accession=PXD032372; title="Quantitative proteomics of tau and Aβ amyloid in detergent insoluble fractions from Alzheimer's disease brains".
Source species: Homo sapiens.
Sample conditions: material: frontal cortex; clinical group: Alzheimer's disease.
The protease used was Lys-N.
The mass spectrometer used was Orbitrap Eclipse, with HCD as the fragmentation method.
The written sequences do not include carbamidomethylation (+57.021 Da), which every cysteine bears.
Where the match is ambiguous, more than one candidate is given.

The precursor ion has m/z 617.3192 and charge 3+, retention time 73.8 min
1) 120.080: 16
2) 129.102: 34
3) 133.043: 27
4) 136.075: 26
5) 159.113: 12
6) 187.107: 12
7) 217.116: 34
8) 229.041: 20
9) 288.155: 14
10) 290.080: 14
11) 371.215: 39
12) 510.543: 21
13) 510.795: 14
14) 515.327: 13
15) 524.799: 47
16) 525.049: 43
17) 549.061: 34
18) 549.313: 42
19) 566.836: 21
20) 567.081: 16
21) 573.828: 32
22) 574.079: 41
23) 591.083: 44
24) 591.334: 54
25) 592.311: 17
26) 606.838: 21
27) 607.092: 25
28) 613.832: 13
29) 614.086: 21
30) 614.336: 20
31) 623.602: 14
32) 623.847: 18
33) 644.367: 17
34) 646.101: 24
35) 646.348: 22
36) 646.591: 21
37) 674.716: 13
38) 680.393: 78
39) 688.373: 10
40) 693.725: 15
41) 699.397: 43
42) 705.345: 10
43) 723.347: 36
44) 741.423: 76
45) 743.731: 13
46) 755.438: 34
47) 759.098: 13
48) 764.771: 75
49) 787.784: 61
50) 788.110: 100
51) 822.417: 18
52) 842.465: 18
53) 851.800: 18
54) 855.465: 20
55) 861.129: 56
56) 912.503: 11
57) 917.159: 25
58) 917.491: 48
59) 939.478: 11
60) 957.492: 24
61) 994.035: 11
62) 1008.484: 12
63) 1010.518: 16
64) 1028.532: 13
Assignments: y4 515.327; y5 644.367; y6 741.423; y6^2 371.215; y7 842.465; y8 957.492; y9 1028.532; b5 592.311; b6 723.347; b7 822.417; b9 1008.484; y8-H2O 939.478; y9-H2O 1010.518; b2-H2O^2 120.080; b6-H2O 705.345
Best hit: KQSFTMVADTPENLRL (0.99)
Calculated mass: 1848.9404 Da
Precursor error: -2.5 ppm
Matched intensity: 19%
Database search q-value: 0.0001
Protein match: LIM and SH3 domain protein 1 (LASP1, Q14847)